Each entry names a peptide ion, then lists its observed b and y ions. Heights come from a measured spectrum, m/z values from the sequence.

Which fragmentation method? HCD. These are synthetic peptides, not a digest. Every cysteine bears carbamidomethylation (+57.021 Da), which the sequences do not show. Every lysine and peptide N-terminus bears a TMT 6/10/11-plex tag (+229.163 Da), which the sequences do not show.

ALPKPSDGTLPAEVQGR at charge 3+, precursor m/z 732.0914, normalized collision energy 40
<peaks>
175.119:20 "y1"
232.140:9 "y2"
301.207:92 "b1"
360.199:7 "y3"
378.704:3 "y7++"
414.291:69 "b2"
434.805:29 "b4++"
459.267:31 "y4"
511.344:3 "b3"
526.847:5 "b6++"
584.361:53 "b7++"
588.310:6 "y5"
612.871:11 "b8++"
659.347:9 "y6"
663.395:34 "b9++"
719.937:32 "b10++"
756.400:57 "y7"
768.464:2 "b11++"
803.982:10 "b12++"
842.465:6 "y14++"
869.484:15 "y8"
890.991:34 "y15++"
947.533:7 "y16++"
970.532:5 "y9"
1010.578:12 "b16++"
1027.553:100 "y10"
1142.580:10 "y11"
1167.714:2 "b7"
1224.735:1 "b8"
1229.612:8 "y12"
1325.783:1 "b9"
1326.665:63 "y13"
1438.867:2 "b10"
1683.923:1 "y14"
</peaks>

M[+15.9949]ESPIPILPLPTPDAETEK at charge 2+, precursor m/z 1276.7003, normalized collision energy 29
<peaks>
376.276:19 "y1"
377.206:6 "b1"
505.318:3 "y2"
506.248:9 "b2"
593.280:21 "b3"
606.366:11 "y3"
713.885:5 "y11++"
735.409:4 "y4"
770.427:3 "y12++"
803.417:77 "b5"
806.446:26 "y5"
875.495:8 "y14++"
900.470:1 "b6"
980.564:2 "y16++"
1013.554:30 "b7"
1018.525:27 "y7"
1024.080:2 "y17++"
1119.573:2 "y8"
1126.638:47 "b8"
1216.626:65 "y9"
1223.691:4 "b9"
1329.710:7 "y10"
1336.775:19 "b10"
1426.763:100 "y11"
1534.875:5 "b12"
1539.847:30 "y12"
1652.931:2 "y13"
1746.955:5 "b14"
1749.984:62 "y14"
1863.068:2 "y15"
1960.120:7 "y16"
</peaks>

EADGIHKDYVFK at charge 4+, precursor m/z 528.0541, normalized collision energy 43
<peaks>
359.213:16 "b1"
376.276:52 "y1"
403.905:9 "b7+++"
426.724:9 "b6++"
430.250:11 "b2"
442.247:42 "b8+++"
465.611:3 "y7+++"
496.601:4 "b9+++"
523.344:73 "y2"
545.277:71 "b3"
602.298:100 "b4"
605.353:2 "b7++"
622.413:21 "y3"
629.384:18 "y6++"
662.867:14 "b8++"
697.913:9 "y7++"
715.382:42 "b5"
744.398:3 "b9++"
785.476:13 "y4"
793.933:2 "b10++"
852.441:2 "b6"
900.503:9 "y5"
</peaks>

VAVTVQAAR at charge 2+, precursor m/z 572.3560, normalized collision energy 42
<peaks>
175.119:100 "y1"
246.156:8 "y2"
317.193:7 "y3"
329.239:40 "b1"
400.276:41 "b2"
445.252:8 "y4"
499.344:35 "b3"
544.320:9 "y5"
600.392:58 "b4"
645.368:16 "y6"
699.460:25 "b5"
744.436:15 "y7"
815.473:44 "y8"
827.519:15 "b6"
898.556:7 "b7"
</peaks>

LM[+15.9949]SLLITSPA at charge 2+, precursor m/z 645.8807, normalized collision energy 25
<peaks>
187.108:100 "y2"
274.140:19 "y3"
375.187:4 "y4"
488.271:1 "y5"
690.406:9 "b4"
803.490:25 "b5"
916.574:24 "b6"
1017.622:16 "b7"
1104.654:31 "b8"
</peaks>

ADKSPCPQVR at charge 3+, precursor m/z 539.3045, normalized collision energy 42
<peaks>
175.119:93 "y1"
274.187:6 "y2"
301.207:13 "b1"
387.250:20 "b3++"
416.234:54 "b2"
430.766:86 "b4++"
499.299:26 "y4"
559.307:100 "b6++"
600.840:46 "y8++"
607.834:5 "b7++"
658.353:24 "y9++"
659.329:14 "y5"
671.863:36 "b8++"
721.397:22 "b9++"
756.382:35 "y6"
843.414:12 "y7"
</peaks>

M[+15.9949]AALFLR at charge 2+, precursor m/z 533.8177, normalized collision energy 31
<peaks>
175.119:100 "y1"
288.203:4 "y2"
377.206:10 "b1"
435.271:3 "y3"
448.243:6 "b2"
519.280:12 "b3"
548.355:2 "y4"
619.393:11 "y5"
632.364:33 "b4"
690.430:46 "y6"
779.432:44 "b5"
892.516:19 "b6"
</peaks>

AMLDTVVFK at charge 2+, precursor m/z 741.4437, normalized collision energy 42
<peaks>
301.207:78 "b1"
376.276:78 "y1"
432.248:65 "b2"
523.344:64 "y2"
545.332:25 "b3"
622.413:42 "y3"
660.359:100 "b4"
721.481:15 "y4"
761.406:61 "b5"
822.529:22 "y5"
860.475:44 "b6"
937.556:10 "y6"
959.543:23 "b7"
1050.640:8 "y7"
1106.612:8 "b8"
1181.680:4 "y8"
</peaks>

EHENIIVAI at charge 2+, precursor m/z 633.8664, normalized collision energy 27
<peaks>
132.102:1 "y1"
203.139:5 "y2"
302.207:4 "y3"
370.182:19 "b4++"
426.724:100 "b5++"
483.266:84 "b6++"
532.801:52 "b7++"
568.319:18 "b8++"
625.314:1 "b3"
739.357:2 "b4"
852.441:8 "b5"
965.525:9 "b6"
1064.594:3 "b7"
</peaks>

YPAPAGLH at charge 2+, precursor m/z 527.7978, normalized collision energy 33
<peaks>
156.077:100 "y1"
269.161:7 "y2"
326.182:6 "y3"
393.234:22 "b1"
397.219:1 "y4"
490.286:2 "b2"
494.272:8 "y5"
561.323:19 "b3"
662.362:5 "y7"
729.413:6 "b5"
786.435:26 "b6"
899.519:24 "b7"
</peaks>